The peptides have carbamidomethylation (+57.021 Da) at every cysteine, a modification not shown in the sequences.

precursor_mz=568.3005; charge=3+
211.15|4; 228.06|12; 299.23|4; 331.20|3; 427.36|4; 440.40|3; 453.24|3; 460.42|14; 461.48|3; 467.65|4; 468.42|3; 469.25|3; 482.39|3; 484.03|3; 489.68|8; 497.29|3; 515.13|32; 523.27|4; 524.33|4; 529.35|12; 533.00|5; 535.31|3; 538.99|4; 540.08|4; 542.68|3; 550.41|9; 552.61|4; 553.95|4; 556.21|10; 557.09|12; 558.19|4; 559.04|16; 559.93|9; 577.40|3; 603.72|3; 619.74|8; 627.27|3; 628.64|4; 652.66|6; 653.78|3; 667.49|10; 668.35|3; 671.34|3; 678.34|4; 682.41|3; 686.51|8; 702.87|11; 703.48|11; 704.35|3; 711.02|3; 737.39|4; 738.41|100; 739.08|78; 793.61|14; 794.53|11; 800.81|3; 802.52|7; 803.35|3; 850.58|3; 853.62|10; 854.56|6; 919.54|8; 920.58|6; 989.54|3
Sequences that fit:
#1 VQAAETALPDFDLGKK (0.99)
Modifications: none
Calculated mass: 1701.8938 Da
Bonds covered: 6 of 15
Species: Chlamydomonas reinhardtii
Precursor neutral mass: 1701.880 Da
Stretches of unproven order: E5-A7, P9-K16
Annotation:
211.15|4 ?; 228.06|12 b2; 299.23|4 b3; 331.20|3 ?; 427.36|4 ?; 440.40|3 ?; 453.24|3 ?; 460.42|14 y8++; 461.48|3 ?; 467.65|4 ?; 468.42|3 ?; 469.25|3 ?; 482.39|3 ?; 484.03|3 ?; 489.68|8 ?; 497.29|3 ?; 515.13|32 ?; 523.27|4 ?; 524.33|4 ?; 529.35|12 ?; 533.00|5 ?; 535.31|3 ?; 538.99|4 ?; 540.08|4 ?; 542.68|3 ?; 550.41|9 ?; 552.61|4 ?; 553.95|4 ?; 556.21|10 ?; 557.09|12 ?; 558.19|4 ?; 559.04|16 ?; 559.93|9 ?; 577.40|3 ?; 603.72|3 ?; 619.74|8 ?; 627.27|3 ?; 628.64|4 ?; 652.66|6 ?; 653.78|3 ?; 667.49|10 y12++; 668.35|3 ?; 671.34|3 b7; 678.34|4 ?; 682.41|3 ?; 686.51|8 ?; 702.87|11 y13++; 703.48|11 ?; 704.35|3 ?; 711.02|3 ?; 737.39|4 ?; 738.41|100 y14++; 739.08|78 ?; 793.61|14 y15-H2O++; 794.53|11 ?; 800.81|3 ?; 802.52|7 y15++; 803.35|3 ?; 850.58|3 ?; 853.62|10 ?; 854.56|6 ?; 919.54|8 y8; 920.58|6 y8 iso1; 989.54|3 ?

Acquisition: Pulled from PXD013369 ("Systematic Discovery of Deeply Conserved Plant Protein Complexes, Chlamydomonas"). Species of origin: Chlamydomonas reinhardtii. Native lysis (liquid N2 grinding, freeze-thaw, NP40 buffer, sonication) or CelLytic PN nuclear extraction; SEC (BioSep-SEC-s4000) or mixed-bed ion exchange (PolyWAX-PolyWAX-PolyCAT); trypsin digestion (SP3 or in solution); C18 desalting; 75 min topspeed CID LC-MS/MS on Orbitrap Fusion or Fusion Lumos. Experimental condition: run type: fraction series; strain: UTEX 2337 (cell wall-less); material: whole cells; extract: nuclear extract (CelLytic PN kit); method: size exclusion fractionation (BioSep-SEC-s4000), Orbitrap Fusion; fraction: 34. Enzyme used for proteolysis: trypsin. MS2 resolution: low (0.5 m/z tolerance).